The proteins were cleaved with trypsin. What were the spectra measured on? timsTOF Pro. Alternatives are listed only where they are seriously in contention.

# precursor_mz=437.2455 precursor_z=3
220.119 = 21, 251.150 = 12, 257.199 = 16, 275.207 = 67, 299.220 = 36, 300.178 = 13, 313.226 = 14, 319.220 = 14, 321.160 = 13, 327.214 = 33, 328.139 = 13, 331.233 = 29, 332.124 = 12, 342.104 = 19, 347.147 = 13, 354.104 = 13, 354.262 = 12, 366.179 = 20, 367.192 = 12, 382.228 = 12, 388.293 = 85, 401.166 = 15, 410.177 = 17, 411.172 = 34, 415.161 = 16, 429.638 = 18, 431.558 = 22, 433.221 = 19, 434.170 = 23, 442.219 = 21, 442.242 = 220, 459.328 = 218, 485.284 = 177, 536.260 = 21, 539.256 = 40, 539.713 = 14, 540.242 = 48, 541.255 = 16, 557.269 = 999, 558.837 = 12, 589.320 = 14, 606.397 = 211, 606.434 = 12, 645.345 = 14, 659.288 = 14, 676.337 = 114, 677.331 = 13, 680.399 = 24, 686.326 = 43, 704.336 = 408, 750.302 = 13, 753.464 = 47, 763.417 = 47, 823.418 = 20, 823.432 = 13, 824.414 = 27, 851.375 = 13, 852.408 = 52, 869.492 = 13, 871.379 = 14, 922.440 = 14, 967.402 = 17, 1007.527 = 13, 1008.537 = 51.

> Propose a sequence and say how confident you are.
NVIDDFFALKK (99%)

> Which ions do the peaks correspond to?
ion	m/z
y4+	459.328
y5+	606.397
y3+	388.293
y2+	275.207
y6+	753.464
int(FFA)	366.179
y2-H2O+	257.199
b8+	922.440

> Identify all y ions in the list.
y2, y3, y4, y5 and y6.

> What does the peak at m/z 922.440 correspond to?
The signal at m/z 922.440 corresponds to b8+, namely the first 8 residues (NVIDDFFA), charge 1+.